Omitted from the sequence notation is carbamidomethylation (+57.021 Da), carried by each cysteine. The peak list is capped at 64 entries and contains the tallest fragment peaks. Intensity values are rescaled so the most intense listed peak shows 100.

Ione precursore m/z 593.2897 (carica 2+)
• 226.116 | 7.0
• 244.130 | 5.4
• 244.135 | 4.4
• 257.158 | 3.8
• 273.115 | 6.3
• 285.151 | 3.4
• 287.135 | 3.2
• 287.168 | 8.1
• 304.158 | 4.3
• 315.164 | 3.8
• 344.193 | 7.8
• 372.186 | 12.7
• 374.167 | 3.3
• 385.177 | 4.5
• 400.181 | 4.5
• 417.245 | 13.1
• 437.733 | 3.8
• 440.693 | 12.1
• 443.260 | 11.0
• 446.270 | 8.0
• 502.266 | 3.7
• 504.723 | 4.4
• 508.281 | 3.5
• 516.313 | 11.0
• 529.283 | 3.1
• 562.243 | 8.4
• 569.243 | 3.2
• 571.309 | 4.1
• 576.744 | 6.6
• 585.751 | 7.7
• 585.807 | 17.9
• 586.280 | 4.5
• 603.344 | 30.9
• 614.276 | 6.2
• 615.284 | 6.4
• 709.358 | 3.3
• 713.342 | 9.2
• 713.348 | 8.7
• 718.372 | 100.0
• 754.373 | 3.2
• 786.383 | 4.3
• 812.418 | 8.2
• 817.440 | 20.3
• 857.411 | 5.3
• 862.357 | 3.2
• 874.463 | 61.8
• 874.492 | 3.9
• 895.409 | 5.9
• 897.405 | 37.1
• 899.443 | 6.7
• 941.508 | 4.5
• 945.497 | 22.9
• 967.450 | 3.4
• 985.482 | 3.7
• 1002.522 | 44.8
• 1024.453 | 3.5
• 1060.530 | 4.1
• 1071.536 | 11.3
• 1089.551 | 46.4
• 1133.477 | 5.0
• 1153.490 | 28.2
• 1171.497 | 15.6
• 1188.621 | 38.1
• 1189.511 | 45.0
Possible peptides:
- SGAASVVTDHIE	0.55
- another sequence or form	0.45
Identified fragments: 614.276 [y5] | 713.348 [y6] | 812.418 [y7] | 899.443 [y8] | 287.135 [b4] | 374.167 [b5]

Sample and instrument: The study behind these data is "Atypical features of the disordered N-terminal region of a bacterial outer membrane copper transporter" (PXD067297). The sample material stems from Caulobacter vibrioides NA1000. Proteins were cut into peptides with trypsin. Instrument used: timsTOF Pro.